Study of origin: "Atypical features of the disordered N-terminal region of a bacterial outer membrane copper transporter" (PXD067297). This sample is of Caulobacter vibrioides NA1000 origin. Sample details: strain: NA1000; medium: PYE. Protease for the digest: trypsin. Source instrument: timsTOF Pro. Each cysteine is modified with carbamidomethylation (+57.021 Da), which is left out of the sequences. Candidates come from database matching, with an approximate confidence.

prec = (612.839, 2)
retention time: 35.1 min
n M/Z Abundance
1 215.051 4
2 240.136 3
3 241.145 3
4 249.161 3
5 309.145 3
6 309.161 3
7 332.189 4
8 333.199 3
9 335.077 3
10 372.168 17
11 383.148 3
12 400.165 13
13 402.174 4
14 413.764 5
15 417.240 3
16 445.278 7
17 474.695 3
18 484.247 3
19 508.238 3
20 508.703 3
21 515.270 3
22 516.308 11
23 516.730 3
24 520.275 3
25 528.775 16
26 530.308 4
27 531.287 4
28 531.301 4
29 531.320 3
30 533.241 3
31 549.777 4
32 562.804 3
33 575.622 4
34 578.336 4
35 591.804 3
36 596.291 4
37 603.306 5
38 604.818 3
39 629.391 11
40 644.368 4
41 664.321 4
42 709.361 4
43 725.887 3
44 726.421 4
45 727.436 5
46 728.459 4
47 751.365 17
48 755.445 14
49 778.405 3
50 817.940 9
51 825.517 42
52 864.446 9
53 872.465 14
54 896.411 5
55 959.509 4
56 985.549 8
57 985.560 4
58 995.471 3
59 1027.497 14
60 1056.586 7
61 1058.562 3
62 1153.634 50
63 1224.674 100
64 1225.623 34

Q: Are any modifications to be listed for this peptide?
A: No reportable modification.

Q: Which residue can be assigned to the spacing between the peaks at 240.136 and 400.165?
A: It works out to 160.029, which fits cysteine (C) with carbamidomethylation (residue mass 160.031).

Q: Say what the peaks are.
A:
240.136	b(3)
332.189	y(4)
372.168	a(4)
400.165	b(4)
445.278	y(5)
516.308	y(6)
520.275	y(11)-NH3(2+)
596.291	b(6)
629.391	y(7)
709.361	b(7)
728.459	y(8)
825.517	y(9)
985.549	y(10)
1056.586	y(11)
1153.634	y(12)
1224.674	parent

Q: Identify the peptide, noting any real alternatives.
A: APACPVLAIAGGK
ID confidence: 99%

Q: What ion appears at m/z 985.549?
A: For m/z 985.549, the assignment is y(10): the last 10 residues (CPVLAIAGGK), charge 1+.

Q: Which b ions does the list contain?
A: b3, b4, b6 and b7.

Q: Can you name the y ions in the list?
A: y4, y5, y6, y7, y8, y9, y10, y11 and y12.

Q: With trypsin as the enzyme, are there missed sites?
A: None.